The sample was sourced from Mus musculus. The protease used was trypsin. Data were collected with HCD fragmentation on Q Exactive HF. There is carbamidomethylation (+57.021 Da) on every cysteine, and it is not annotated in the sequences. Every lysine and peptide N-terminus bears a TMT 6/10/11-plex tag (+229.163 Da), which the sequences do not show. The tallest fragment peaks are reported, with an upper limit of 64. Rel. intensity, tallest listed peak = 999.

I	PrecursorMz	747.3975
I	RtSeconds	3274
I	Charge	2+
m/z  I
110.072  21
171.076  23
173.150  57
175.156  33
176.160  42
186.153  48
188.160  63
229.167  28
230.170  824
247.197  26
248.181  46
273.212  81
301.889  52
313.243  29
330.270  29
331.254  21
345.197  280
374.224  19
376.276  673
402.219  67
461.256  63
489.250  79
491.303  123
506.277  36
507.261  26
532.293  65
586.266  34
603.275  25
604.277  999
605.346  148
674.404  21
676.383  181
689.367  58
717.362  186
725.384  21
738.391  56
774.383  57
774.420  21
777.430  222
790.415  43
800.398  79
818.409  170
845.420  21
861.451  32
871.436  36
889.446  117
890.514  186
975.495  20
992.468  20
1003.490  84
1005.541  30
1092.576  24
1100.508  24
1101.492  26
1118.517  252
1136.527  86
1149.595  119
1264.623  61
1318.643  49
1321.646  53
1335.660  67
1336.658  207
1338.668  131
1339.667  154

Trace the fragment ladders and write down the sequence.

The neutral mass is 1492.780 Da for the 2+ precursor at m/z 747.3975.

Here is the y series, read from the C-terminus and starting from water plus a proton (19.018):
y1 376.276: +357.258 = K(+229.16)
y2 491.303: +115.027 = D
y3 605.346: +114.043 = N
y4 676.383: +71.037 = A
y5 777.430: +101.047 = T
y6 890.514: +113.084 = L/I
y7 1005.541: +115.027 = D
y8 1092.576: +87.035 = S
y9 1149.595: +57.019 = G
Remainder from the last y ion to MH+: 344.19 = D with the terminal +229.16

b ladder (N-terminus first), start = proton (1.007):
b1 345.197: +344.190 = D with the terminal +229.16
b2 402.219: +57.022 = G
b3 489.250: +87.031 = S
b4 604.277: +115.027 = D
b5 717.362: +113.085 = L/I
b6 818.409: +101.047 = T
b7 889.446: +71.037 = A
b8 1003.490: +114.044 = N
b9 1118.517: +115.027 = D
Remainder from the last b ion to MH+ minus water: 357.26 = K(+229.16)

We match the spectrum to DGSDITANDK, calculated mass 1492.777 Da. The ladders do not distinguish L from I.

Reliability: near certain
Peak assignments: 230.17 -> intact tag, 345.20 -> b1, 374.22 -> a2, 376.28 -> y1, 402.22 -> b2, 461.26 -> a3, 489.25 -> b3, 491.30 -> y2, 586.27 -> b4-H2O, 604.28 -> b4, 605.35 -> y3, 676.38 -> y4, 689.37 -> a5, 717.36 -> b5, 738.39 -> precursor-H2O^2, 777.43 -> y5, 790.42 -> a6, 800.40 -> b6-H2O, 818.41 -> b6, 861.45 -> a7, 871.44 -> b7-H2O, 889.45 -> b7, 890.51 -> y6, 975.50 -> a8, 1003.49 -> b8, 1005.54 -> y7, 1092.58 -> y8, 1100.51 -> b9-H2O, 1101.49 -> b9-NH3, 1118.52 -> b9, 1149.60 -> y9